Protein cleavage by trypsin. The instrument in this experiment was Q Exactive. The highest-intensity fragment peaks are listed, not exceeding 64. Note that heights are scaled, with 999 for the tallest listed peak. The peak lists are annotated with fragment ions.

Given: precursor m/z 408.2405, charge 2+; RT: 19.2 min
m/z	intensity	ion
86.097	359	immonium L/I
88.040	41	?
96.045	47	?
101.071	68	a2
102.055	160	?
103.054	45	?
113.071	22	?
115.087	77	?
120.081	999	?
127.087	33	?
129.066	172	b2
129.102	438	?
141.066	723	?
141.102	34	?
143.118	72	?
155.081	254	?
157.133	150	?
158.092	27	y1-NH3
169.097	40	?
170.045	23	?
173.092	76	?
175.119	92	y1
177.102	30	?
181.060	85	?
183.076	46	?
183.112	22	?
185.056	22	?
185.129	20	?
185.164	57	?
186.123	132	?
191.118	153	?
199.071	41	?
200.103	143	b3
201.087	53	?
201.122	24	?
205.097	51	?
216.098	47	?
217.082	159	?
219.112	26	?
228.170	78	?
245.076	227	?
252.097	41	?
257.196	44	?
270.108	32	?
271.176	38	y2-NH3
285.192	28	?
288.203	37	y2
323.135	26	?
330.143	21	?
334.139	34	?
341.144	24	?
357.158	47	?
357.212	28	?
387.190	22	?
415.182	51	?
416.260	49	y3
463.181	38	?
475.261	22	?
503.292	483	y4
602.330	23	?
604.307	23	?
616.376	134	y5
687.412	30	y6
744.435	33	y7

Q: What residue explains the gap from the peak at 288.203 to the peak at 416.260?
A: The match is glutamine (Q): gap 128.057, residue mass 128.059.

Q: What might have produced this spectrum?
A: AGAISQIR
Conf.: 0.99

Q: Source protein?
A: Ribulose-phosphate 3-epimerase (rpe, A0A0B6AJE1), residues 206 to 213.

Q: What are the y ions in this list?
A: y1, y2, y3, y4, y5, y6 and y7.